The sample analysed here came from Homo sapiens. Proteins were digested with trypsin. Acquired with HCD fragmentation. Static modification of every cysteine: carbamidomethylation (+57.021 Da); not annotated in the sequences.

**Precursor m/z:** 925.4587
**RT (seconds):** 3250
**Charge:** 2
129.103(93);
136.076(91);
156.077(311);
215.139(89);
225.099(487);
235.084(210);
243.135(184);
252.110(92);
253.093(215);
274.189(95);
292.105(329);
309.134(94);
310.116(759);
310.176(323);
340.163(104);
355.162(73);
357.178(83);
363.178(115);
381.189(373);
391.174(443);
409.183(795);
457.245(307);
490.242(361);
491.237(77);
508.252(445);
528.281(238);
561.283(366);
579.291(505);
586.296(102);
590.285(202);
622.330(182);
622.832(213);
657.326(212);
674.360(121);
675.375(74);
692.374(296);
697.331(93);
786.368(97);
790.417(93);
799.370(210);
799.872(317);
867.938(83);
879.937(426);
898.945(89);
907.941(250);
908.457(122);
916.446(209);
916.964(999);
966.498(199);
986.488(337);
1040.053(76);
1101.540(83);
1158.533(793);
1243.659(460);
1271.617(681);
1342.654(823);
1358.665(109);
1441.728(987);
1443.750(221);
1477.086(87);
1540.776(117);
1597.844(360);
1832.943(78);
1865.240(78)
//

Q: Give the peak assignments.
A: y2 +YK at 310.176; y3 +F at 457.245; y4 +A at 528.281; y5 +E at 657.326; y6 +E at 786.368; y8 +TV at 986.488; y10 +GD at 1158.533; y11 +L at 1271.617; y12 +A at 1342.654; y13 +V at 1441.728; y16^2 +HGV at 867.938; b2 +N[Deamidated]H at 253.093; b3 +G at 310.116; b4 +V at 409.183; b5 +V at 508.252; b6 +A at 579.291; b7 +L at 692.374; b14^2 at 697.331; y1-H2O at 129.103; b2-H2O at 235.084; b3-H2O at 292.105; b4-H2O at 391.174; b5-H2O at 490.242; b6-H2O at 561.283; b7-H2O at 674.360; a2 at 225.099; a4 at 381.189; precursor-H2O^2 at 916.446; int ALGD at 357.178; imm. Y at 136.076

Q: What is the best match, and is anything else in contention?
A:
1. N[Deamidated]HGVVALGDTVEEAFYK, almost certain

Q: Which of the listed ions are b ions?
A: b2, b3, b4, b5, b6, b7 and b14.

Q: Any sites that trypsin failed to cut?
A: It has none.